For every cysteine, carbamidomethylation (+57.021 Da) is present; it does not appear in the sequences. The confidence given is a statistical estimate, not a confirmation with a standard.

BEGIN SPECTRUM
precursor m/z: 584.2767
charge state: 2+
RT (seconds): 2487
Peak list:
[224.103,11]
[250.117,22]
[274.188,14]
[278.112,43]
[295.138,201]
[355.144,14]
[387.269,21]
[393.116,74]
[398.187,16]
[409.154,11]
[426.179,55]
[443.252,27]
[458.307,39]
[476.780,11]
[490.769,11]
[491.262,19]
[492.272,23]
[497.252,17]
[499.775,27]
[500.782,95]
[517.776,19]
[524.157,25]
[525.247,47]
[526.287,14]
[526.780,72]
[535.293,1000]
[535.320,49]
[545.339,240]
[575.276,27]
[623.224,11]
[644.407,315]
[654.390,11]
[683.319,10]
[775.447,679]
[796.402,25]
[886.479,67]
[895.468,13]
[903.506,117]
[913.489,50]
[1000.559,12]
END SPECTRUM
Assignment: S[Phospho]PQMVSAIVR 0.99
Mods: phosphorylation on S1 | Chemical formula: C46H83N14O17PS | Mass error: -11.2 ppm | Matched intensity: 88% | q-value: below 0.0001 | Protein match: Catenin beta-1 (CTNNB1, P35222) | Residues: 191-200 | Neutral mass: 1166.539 Da
Assigned peaks: y2 274.188, b3-H3PO4 295.138, y3 387.269, b3 393.116, b4-H3PO4 426.179, y8-H2O²⁺ 443.252, y4 458.307, y9-NH3²⁺ 492.272, y9²⁺ 500.782, b4 524.157, b5-H3PO4 525.247, precursor-H3PO4²⁺ 535.293, y5 545.339, precursor-H2O²⁺ 575.276, b5 623.224, y6 644.407, b7-H3PO4 683.319, y7 775.447, b8-H3PO4 796.402, y8-NH3 886.479, b9-H3PO4 895.468, y8 903.506, y9 1000.559

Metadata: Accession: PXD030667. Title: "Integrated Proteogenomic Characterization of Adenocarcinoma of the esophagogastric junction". organism=Homo sapiens. Proteolysis: trypsin. Instrument of acquisition: autoflex.